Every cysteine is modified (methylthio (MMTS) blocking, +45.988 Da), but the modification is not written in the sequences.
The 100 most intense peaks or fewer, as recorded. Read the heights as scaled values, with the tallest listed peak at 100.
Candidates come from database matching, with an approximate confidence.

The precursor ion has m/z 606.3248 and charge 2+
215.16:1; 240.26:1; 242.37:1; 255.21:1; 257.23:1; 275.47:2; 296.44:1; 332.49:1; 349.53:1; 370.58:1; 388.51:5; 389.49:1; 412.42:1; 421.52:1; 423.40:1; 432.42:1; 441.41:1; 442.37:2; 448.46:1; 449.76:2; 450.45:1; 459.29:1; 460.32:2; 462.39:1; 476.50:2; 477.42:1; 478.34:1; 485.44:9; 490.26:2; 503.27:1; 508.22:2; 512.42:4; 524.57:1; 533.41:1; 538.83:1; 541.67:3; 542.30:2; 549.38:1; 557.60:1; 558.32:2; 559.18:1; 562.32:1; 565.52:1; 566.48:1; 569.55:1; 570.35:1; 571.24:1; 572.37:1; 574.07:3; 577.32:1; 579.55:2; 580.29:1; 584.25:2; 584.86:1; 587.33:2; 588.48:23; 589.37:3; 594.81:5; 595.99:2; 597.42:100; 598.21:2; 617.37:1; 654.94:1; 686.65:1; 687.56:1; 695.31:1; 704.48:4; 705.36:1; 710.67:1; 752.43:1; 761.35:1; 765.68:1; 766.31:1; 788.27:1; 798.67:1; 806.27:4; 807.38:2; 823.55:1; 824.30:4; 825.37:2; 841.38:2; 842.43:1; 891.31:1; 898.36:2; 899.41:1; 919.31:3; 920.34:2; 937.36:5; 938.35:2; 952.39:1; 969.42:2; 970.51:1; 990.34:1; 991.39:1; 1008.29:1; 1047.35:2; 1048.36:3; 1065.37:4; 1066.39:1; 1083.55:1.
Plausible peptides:
1) ELAGHSNDLKK (99%)
PTMs: none
Elemental formula: C51H86N16O18
Calculated monoisotopic mass: 1210.6306 Da
Error: +3.7 ppm
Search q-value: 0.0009
Neutral mass: 1210.635 Da
Peak annotations: y9++ 485.44; y10++ 541.67; parent-H2O++ 597.42; y6 704.48; y6 iso1 705.36; b8-H2O 806.27; b8 824.30; b8 iso1 825.37; y8 898.36; y8 iso1 899.41; b9-H2O 919.31; b9 937.36; b9 iso1 938.35; b10-H2O 1047.35; b10-NH3 1048.36; b10 1065.37; b10 iso1 1066.39

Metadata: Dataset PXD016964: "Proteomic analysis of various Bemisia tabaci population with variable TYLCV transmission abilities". Source species: Bemisia tabaci. The enzyme used for digestion was trypsin. Source instrument: LTQ Orbitrap Velos. MS2 resolution: low (0.5 m/z tolerance).